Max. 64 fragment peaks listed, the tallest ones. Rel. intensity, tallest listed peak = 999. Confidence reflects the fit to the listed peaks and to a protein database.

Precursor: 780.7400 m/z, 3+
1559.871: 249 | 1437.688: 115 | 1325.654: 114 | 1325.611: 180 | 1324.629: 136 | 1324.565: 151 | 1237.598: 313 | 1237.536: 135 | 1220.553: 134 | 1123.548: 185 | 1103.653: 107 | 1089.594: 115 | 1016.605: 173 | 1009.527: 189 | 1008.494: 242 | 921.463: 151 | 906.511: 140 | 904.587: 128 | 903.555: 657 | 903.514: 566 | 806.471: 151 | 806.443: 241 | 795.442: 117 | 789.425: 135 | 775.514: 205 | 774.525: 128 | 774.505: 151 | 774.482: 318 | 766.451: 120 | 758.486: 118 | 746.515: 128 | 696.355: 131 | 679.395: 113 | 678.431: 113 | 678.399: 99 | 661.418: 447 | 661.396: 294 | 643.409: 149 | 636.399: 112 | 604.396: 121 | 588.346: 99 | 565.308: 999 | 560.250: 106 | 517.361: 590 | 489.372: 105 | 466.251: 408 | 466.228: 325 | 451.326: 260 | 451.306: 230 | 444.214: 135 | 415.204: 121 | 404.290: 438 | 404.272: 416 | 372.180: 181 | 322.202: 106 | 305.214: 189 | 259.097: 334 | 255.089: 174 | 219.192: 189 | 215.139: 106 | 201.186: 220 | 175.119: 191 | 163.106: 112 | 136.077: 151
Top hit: (+304.21)-VISGIEISNDSDQIVGSFR
Chance of being right: 0.99
Elemental formula: C94[13C]7H166N27[15N]O35; Precursor error: -12.5 ppm; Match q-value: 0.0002; Protein match: GYF domain-containing protein (Ahy_B06g084684, A0A444YSH4); Protein positions: 401-419; Neutral mass: 2339.198 Da
Assignments: {"565.308": "y5", "903.555": "b6", "517.361": "b2", "661.418": "b4", "1237.598": "y11", "1008.494": "y9", "806.443": "y7", "175.119": "y1", "305.214": "tag ion", "1123.548": "y10", "774.505": "b5", "921.463": "y8", "643.409": "b4-H2O", "1324.629": "y12", "789.425": "y7-NH3", "1220.553": "y11-NH3", "604.396": "b3", "1437.688": "y13", "1103.653": "b8", "489.372": "a2", "678.399": "y6"}

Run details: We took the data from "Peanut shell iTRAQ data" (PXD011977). Source organism: Arachis hypogaea. Sample details: run type: fraction series; material: shell; extract: high-pH reversed-phase peptide fraction; itraq channels: mixed treatment conditions. Peptides were produced with trypsin as the protease. Instrument of acquisition: TripleTOF 5600.